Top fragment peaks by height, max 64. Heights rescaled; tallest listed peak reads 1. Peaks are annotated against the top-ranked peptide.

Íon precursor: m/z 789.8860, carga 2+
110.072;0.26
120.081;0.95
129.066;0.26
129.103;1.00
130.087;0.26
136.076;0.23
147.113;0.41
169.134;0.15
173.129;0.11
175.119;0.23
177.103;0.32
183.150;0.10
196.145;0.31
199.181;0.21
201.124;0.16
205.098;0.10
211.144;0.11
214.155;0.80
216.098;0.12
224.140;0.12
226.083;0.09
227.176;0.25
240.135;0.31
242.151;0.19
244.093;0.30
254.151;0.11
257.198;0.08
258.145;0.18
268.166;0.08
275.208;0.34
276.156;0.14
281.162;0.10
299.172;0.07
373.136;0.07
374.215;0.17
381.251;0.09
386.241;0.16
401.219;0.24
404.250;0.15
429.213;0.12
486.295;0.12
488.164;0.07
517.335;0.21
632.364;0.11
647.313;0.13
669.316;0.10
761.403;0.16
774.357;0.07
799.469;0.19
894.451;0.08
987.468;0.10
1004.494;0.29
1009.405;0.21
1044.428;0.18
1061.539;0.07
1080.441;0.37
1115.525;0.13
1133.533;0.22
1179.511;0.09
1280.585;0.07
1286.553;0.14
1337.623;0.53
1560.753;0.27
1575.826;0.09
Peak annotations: 147.113 = y1 | 275.208 = y2 | 404.250 = y3 | 517.335 = y4 | 632.364 = y5 | 761.403 = y6 | 1004.494 = y8 | 1133.533 = y9 | 1337.623 = y11 | 669.316 = y11(2+) | 242.151 = b2 | 299.172 = b3 | 129.103 = y1-H2O | 130.087 = y1-NH3 | 257.198 = y2-H2O | 386.241 = y3-H2O | 987.468 = y8-NH3 | 1115.525 = y9-H2O | 224.140 = b2-H2O | 281.162 = b3-H2O | 429.213 = b4-NH3 | 1044.428 = b9-H2O | 1286.553 = b11-H2O | 214.155 = a2 | 177.103 = GF-CO internal | 205.098 = GF internal | 216.098 = EN-CO internal | 226.083 = EN-H2O internal | 240.135 = EK-H2O internal | 244.093 = EN internal | 258.145 = EK internal | 373.136 = ENE internal | 488.164 = NEED internal | 120.081 = imm(F)
Sequence: QIGFENEEDIEKK
Confidence: confident
Modifications: none
Molecular formula: C68H107N17O26
Calculated mass: 1577.7573 Da
Bonds covered: 10 of 12
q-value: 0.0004
Taxon: Plasmodium falciparum
Order not shown by the fragments: Q1-I2, N6-E7

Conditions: Taxon: Plasmodium falciparum 3D7. Experimental condition: strain: 3D7; genotype: PfMed31 HA-tagged; treatment: bait: PfMed31-HA. Digestion protease: trypsin. Mass spectrometer used: Q Exactive.